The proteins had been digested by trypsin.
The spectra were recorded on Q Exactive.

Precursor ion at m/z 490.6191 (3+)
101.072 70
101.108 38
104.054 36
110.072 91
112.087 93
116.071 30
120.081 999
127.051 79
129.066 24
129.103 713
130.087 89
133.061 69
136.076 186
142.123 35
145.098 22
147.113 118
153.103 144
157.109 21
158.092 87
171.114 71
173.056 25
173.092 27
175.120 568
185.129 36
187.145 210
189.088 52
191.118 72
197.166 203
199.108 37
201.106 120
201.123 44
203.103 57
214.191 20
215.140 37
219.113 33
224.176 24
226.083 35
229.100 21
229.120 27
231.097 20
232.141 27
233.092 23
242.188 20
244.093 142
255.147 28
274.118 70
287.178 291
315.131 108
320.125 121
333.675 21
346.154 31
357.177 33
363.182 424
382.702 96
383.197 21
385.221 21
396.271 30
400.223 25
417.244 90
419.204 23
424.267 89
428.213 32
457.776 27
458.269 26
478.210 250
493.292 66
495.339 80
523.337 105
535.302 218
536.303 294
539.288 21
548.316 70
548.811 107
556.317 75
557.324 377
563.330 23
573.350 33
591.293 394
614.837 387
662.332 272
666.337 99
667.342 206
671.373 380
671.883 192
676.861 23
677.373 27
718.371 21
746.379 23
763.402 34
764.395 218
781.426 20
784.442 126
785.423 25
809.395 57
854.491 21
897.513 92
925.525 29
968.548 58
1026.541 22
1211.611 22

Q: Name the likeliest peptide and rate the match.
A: KIDQALLDRLER
Assignment confidence: very strong

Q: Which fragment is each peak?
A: y1 (175.120) | y3 (417.244) | y4 (573.350) | y4^2 (287.178) | y7^2 (457.776) | y8^2 (493.292) | y9^2 (557.324) | y10^2 (614.837) | y11^2 (671.373) | b2 (242.188) | b5 (556.317) | b8 (897.513) | y1-18 (157.109) | y1-17 (158.092) | y3-17 (400.223) | y6-17 (784.442) | y8-17 (968.548) | y9-18^2 (548.316) | y9-17^2 (548.811) | b2-18 (224.176) | b5-17 (539.288) | a1 (101.108) | a2 (214.191) | internal DQA (315.131) | internal IDQ (357.177) | internal LDR (385.221) | internal IDQA (428.213) | immonium Q (101.072) | immonium R-17 (112.087)